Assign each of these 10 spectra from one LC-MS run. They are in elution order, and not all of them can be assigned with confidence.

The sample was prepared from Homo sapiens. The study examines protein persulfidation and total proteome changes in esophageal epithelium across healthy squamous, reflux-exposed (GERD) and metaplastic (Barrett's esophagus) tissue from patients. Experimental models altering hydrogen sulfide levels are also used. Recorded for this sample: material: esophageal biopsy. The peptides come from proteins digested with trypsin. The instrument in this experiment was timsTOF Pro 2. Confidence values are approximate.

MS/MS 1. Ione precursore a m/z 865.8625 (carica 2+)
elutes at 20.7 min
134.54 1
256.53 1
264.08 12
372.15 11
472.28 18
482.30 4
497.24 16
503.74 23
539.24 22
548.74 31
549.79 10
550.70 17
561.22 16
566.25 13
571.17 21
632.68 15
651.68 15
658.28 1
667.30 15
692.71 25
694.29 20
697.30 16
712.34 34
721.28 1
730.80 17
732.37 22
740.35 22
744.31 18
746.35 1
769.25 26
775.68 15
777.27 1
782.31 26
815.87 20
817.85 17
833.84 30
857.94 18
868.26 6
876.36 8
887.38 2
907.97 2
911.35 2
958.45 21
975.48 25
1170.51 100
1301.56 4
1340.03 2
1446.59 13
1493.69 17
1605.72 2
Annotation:
  539.24 y5
  561.22 b5
  658.28 b6
  667.30 y6
  958.45 y8
  1170.51 y10
  1446.59 y12
Possible peptides: {"AVNM(+15.99)EPDQYQM(+15.99)GSTK": 0.90}
PTMs: oxidation on M4 and oxidation on M11
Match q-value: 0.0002
Taxon: Homo sapiens

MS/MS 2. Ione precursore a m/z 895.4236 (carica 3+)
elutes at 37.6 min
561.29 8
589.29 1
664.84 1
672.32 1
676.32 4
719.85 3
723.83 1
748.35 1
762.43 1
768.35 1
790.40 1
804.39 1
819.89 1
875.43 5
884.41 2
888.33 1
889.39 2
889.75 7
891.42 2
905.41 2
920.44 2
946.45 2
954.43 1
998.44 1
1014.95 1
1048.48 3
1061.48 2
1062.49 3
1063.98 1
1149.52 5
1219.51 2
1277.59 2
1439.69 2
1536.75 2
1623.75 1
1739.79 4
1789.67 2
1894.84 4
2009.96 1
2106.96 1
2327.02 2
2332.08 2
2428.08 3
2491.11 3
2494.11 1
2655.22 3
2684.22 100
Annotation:
  561.29 y5
  672.32 y6-NH3
  768.35 b13++
  790.40 y7
  889.75 precursor-NH3+++
  998.44 b17++
  1048.48 y9
  1062.49 b18++
  1149.52 y10
  1277.59 y11
  1894.84 b16
  2106.96 b18-NH3
  2684.22 precursor
Possible peptides: {"KKPFM(+15.99)LDEEGDTQTEETQPSETK": 0.90}
PTMs: oxidation on M5
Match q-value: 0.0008
Taxon: Homo sapiens

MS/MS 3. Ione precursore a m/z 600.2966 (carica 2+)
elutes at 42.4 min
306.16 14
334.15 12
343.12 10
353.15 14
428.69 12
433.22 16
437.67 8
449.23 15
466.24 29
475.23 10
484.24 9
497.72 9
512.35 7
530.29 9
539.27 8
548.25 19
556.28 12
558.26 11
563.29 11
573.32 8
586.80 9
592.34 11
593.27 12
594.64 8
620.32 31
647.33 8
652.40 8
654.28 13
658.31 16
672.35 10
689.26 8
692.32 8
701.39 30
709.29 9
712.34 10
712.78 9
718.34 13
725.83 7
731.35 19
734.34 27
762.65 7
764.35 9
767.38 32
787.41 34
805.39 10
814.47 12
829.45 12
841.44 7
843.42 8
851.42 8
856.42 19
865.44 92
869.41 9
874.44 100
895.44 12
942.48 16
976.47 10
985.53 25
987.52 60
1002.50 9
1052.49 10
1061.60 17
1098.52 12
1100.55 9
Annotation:
  353.15 b3
  466.24 b4
  563.29 b5
  620.32 b6
  734.34 y7
  767.38 b7
  895.44 b8
Possible peptides: {"NHTIPGFQQAS": 0.90}
PTMs: none
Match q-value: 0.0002
Taxon: Homo sapiens

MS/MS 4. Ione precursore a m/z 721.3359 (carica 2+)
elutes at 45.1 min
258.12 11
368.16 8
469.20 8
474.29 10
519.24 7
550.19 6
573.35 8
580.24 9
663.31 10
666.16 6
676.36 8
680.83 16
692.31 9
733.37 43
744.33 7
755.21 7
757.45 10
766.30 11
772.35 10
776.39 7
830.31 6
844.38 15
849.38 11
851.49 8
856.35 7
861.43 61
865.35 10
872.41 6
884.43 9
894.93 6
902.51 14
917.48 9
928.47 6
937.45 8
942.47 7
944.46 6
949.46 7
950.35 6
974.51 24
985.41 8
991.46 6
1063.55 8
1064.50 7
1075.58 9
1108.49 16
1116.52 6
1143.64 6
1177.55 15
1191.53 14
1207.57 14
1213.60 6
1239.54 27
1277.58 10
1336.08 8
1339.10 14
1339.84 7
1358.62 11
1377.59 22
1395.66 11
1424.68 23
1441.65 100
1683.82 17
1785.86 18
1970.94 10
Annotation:
  580.24 y5
  676.36 b6
  733.37 b7
  766.30 y7
  949.46 b9
  1108.49 y10
  1177.55 b11
  1207.57 y11
  1441.65 precursor
Possible peptides: {"SFVDKVGESNNM(+15.99)V": 0.90}
PTMs: oxidation on M12
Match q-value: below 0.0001
Taxon: Homo sapiens

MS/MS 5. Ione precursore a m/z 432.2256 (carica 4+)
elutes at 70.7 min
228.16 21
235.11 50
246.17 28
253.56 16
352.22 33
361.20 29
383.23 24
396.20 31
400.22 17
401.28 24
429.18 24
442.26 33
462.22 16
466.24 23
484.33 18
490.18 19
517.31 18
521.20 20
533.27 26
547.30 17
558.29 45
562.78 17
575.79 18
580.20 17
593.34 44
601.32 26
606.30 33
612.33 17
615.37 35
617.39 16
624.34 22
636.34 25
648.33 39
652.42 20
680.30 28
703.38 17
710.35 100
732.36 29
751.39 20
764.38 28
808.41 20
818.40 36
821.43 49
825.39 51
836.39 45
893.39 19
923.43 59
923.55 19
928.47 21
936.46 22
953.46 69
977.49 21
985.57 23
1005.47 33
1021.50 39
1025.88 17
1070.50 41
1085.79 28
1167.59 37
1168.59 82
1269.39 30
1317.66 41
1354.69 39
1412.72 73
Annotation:
  361.20 y3
  442.26 b8-H2O++
  558.29 b5
  575.79 y9-H2O++
  580.20 internal DWYD
  703.38 internal PFSKKD
  710.35 y5
  764.38 y12++
  825.39 y6
  936.46 y7-NH3
  953.46 y7
  1168.59 y9
  1412.72 y11
Possible peptides: {"VVDPFSKKDWYDVK": 0.99}
PTMs: none
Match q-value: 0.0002
Taxon: Homo sapiens

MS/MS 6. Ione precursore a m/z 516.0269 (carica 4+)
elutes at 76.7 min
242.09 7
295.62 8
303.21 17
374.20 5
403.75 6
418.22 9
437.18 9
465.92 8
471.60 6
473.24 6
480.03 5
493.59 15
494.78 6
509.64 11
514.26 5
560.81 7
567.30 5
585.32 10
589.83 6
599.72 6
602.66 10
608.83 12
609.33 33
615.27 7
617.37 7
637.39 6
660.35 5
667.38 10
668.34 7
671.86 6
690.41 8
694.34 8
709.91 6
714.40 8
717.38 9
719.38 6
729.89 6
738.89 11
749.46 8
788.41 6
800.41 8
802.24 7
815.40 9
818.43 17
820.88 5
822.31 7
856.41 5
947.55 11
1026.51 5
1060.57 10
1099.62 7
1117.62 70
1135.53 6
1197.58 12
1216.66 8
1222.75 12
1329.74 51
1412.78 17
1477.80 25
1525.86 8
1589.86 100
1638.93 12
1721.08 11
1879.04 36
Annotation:
  303.21 y2
  567.30 b6-H2O
  585.32 b6
  608.83 y11++
  717.38 y6
  729.89 y13-H2O++
  738.89 y13++
  800.41 y7-H2O
  818.43 y7
  1060.57 y9
  1216.66 y11
  1329.74 y12
  1412.78 y13-CH4SO
  1525.86 y14-CH4SO
  1589.86 y14
  1638.93 y15-CH4SO
Possible peptides: {"GSDVIIM(+15.99)LVGNKTDLADKR": 0.99}
PTMs: oxidation on M7
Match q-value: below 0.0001

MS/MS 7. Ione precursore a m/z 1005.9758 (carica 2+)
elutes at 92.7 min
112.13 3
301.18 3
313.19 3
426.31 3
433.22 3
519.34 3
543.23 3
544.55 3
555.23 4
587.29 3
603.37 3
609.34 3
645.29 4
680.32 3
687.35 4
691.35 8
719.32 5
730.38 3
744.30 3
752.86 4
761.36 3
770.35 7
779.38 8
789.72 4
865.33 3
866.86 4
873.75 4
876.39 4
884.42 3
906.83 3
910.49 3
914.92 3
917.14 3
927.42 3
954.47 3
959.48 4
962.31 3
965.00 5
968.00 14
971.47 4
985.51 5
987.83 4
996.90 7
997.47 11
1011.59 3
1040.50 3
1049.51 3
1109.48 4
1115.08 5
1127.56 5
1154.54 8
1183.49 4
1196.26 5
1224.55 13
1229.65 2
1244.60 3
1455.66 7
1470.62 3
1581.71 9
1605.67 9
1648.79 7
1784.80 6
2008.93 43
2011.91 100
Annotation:
  609.34 b7-CH4SO
  691.35 y7
  770.35 b8-NH3
  876.39 y9-NH3
  884.42 b9
  971.47 b10
  997.47 precursor-NH3++
  1040.50 y10
  1109.48 y11-H2O
  1224.55 y12
Possible peptides: {"GQM(+15.99)LGLGNPSFSDPFTGGGR": 0.60}

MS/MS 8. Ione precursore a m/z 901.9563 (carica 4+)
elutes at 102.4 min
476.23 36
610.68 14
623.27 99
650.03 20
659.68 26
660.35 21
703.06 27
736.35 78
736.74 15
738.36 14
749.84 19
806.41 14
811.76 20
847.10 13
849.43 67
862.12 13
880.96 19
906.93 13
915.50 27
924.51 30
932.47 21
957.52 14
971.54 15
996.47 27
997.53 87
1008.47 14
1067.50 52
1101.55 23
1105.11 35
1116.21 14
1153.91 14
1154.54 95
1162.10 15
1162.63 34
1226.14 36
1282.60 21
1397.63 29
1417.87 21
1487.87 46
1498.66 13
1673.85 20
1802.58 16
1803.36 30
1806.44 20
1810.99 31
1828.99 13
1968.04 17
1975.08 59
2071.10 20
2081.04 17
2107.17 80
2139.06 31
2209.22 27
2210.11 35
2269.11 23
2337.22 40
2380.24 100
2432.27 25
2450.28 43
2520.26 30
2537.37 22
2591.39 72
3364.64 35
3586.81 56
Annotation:
  476.23 y4
  623.27 y5
  703.06 b20+++
  736.35 y6
  736.74 b21+++
  749.84 y14++
  849.43 y7
  915.50 b18-NH3++
  932.47 y8-CH4SO
  996.47 y8
  997.53 b19++
  1067.50 y9
  1154.54 y10
  1162.10 b22++
  1226.14 b24++
  1282.60 y12
  1397.63 y13
  1487.87 b14
  1498.66 y14
  1828.99 b18-H2O
  2107.17 b20
  2380.24 b23
  2520.26 b25-H2O
  2591.39 b26-H2O
Possible peptides: {"LKPAFIKPYGTVTAANSSFLTDGASAM(+15.99)LIM(+15.99)AEEK": 0.90}
PTMs: oxidation on M27 and oxidation on M30
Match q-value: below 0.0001
Taxon: Homo sapiens

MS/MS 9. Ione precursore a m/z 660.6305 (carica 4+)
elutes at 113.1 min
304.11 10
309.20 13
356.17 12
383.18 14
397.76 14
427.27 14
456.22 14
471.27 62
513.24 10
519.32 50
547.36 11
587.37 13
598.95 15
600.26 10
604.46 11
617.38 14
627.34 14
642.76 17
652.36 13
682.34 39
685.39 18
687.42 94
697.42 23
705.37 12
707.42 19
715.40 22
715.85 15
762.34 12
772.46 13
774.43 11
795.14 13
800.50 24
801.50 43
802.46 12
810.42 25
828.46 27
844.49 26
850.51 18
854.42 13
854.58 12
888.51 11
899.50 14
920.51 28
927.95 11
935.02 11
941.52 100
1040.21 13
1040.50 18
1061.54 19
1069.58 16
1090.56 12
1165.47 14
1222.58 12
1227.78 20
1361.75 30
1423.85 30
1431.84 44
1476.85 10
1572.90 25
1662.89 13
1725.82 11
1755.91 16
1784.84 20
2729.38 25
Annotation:
  471.27 y8++
  519.32 b5
  587.37 y5
  682.34 internal PEQLVD
  687.42 b7
  697.42 y6-H2O
  800.50 b8
  920.51 y17++
  941.52 y8
  1069.58 y10
  1423.85 b14
Possible peptides: {"KPPPVPALPSKLPTFGAPEQLVDLK": 0.90}
PTMs: none
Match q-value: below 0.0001
Taxon: Homo sapiens

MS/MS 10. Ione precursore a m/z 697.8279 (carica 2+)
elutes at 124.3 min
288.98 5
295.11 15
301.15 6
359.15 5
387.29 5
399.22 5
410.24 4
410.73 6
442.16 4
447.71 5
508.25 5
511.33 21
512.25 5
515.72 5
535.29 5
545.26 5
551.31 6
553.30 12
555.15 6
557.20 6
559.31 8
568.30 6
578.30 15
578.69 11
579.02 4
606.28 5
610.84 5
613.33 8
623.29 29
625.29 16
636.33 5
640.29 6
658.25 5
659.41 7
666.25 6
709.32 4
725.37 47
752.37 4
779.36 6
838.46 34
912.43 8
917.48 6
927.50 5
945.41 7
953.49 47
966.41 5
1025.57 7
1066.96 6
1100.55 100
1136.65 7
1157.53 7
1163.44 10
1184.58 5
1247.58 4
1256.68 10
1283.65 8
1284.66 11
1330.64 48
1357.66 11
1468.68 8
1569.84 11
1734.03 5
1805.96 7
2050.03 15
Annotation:
  295.11 b2
  557.20 b4
  578.30 y4
  725.37 y5
  838.46 y6
  945.41 b7
  953.49 y7
  1100.55 y8
  1247.58 y9
Possible peptides: {"FM(+15.99)FDLFQQFR": 0.99}
PTMs: oxidation on M2
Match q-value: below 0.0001